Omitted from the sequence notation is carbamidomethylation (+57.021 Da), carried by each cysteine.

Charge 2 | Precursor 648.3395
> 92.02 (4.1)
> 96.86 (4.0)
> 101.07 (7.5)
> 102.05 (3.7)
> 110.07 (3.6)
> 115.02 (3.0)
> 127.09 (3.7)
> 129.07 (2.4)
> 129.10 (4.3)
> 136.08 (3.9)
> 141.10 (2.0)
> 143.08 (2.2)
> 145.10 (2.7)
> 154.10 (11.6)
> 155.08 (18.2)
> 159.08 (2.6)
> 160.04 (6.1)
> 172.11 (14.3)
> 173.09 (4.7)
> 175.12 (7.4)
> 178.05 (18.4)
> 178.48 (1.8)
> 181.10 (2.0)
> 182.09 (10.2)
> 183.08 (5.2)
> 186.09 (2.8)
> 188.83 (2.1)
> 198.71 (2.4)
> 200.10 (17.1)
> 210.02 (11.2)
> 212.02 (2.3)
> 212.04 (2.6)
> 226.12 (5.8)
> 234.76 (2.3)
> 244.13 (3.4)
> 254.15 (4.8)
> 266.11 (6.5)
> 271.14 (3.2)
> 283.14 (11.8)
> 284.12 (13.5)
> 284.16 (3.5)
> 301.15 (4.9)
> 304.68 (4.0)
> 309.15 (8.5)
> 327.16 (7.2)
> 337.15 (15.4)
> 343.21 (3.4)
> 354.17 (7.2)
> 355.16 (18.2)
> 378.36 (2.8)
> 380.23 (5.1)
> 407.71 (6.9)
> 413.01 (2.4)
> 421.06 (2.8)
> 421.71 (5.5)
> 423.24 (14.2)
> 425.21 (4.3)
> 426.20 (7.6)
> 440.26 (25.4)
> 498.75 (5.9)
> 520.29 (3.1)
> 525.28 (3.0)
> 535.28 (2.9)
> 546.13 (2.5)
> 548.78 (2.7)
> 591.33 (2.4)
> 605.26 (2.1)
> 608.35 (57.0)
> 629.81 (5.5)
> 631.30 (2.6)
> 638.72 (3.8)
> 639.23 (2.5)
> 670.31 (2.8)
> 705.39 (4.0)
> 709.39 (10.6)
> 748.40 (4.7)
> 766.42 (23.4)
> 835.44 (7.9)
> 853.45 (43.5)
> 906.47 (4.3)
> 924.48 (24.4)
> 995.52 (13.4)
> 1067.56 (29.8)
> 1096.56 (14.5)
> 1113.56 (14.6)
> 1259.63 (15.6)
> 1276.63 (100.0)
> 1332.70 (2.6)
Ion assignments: y1 +R at 175.12, y3 +PA at 343.21, y4 +P at 440.26, y6 +PA at 608.35, y7 +T at 709.39, y8 +G at 766.42, y9 +S at 853.45, y10 +A at 924.48, y11 +A at 995.52, y12 +T at 1096.56, y12(2+) at 548.78, b2 +QA at 200.10, b3 +T at 301.15, y4-NH3 at 423.24, y8-H2O at 748.40, y9-H2O at 835.44, y10-H2O at 906.47, b2-H2O at 182.09, b2-NH3 at 183.08, b3-H2O at 283.14, b3-NH3 at 284.12, b4-H2O at 354.17, b4-NH3 at 355.16, b5-H2O at 425.21, b5-NH3 at 426.20, b8-H2O at 670.31, a1 at 101.07, a2 at 172.11, int. AA at 143.08, int. AT-CO at 145.10, int. AT-H2O at 155.08, int. AS at 159.08, int. AT at 173.09, int. ATA-H2O at 226.12, int. ATA at 244.13, int. GTPA at 327.16
Candidate: QATAASGTPAPPAR (prob. 99%)
Modified residues: none
Theoretical neutral mass: 1294.6630 Da
Precursor error: +1.1 ppm
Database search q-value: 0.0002
From protein: Y-box-binding protein 2 (Ybx2, Q9Z2C8)
Measured neutral mass: 1294.664 Da
Residues whose order the peaks leave open: Q1-A2, P9-A10, P12-A13

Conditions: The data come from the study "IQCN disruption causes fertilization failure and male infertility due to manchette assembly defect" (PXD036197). Sampled organism(s): Mus musculus. Recorded for this sample: strain: C57BL/6J; material: testis; time: 8 weeks of age; extract: calmodulin immunoprecipitation eluate. Enzymatic digestion was performed using trypsin. The instrument in this experiment was Q Exactive HF. Multiply charged fragments may be listed at their singly charged m/z, since the data were charge-deconvoluted.